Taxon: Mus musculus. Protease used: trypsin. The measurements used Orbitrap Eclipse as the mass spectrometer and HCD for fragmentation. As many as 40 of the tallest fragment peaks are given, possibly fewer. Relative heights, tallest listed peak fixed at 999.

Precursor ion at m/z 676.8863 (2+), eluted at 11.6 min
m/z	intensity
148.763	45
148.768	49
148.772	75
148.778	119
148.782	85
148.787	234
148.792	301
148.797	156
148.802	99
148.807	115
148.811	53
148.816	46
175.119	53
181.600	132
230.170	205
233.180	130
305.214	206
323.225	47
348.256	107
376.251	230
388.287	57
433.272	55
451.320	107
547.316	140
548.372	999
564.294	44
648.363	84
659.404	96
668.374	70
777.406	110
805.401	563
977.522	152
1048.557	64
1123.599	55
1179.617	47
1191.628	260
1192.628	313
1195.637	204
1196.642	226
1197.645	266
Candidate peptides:
* (tmtpro)-AGNEEPK(tmtpro), confident
Mods: a TMTpro tag on the N-terminus and a TMTpro tag on K7; Calculated mass: 1351.7593 Da; Mass error: -0.9 ppm; Matched intensity: 44%; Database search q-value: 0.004; Protein match: Apoptosis inhibitor 5 (Api5, O35841); Species: Mus musculus; Measured neutral mass: 1351.758 Da; Order not shown by the fragments: none
Peak identities:
  548.372 y2
  805.401 b5
  376.251 b1
  305.214 cleaved tag
  977.522 y6
  547.316 b3
  777.406 a5
  451.320 y1
  348.256 a1
  659.404 y3-H2O
  668.374 parent-NH3(2+)
  433.272 b2